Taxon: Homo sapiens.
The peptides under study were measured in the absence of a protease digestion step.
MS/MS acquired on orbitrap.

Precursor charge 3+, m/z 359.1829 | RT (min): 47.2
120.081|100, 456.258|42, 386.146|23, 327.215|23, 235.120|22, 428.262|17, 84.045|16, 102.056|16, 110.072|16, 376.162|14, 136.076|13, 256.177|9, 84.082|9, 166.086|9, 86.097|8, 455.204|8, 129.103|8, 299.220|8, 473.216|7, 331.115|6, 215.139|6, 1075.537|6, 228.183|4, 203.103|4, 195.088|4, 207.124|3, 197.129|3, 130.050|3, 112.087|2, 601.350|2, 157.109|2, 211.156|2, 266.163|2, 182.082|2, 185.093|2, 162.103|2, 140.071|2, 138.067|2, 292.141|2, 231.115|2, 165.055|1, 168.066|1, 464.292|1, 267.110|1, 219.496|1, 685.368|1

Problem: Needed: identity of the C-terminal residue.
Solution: It is tyrosine (Y).

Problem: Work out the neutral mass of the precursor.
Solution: Computed: 1074.527 Da. Method: (m/z − 1.00728) × 3.

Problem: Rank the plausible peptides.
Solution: RVAEFPHGY (99%)

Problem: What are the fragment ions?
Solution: 182.082 -> y1; 376.162 -> y3; 473.216 -> y4; 256.177 -> b2; 327.215 -> b3; 456.258 -> b4; 455.204 -> y4-H2O; 120.081 -> b2-NH3++; 228.183 -> a2; 299.220 -> a3; 428.262 -> a4; 1075.537 -> precursor; 195.088 -> internal HG; 207.124 -> internal PH-CO; 235.120 -> internal PH; 292.141 -> internal PHG; 84.045 -> immonium E-H2O; 102.056 -> immonium E; 110.072 -> immonium H; 112.087 -> immonium R-NH3; 136.076 -> immonium Y

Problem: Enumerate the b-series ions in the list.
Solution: b2, b3 and b4.

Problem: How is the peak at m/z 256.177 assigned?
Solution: The ion observed at m/z 256.177 is b2. It represents the first 2 residues (RV), charge 1+.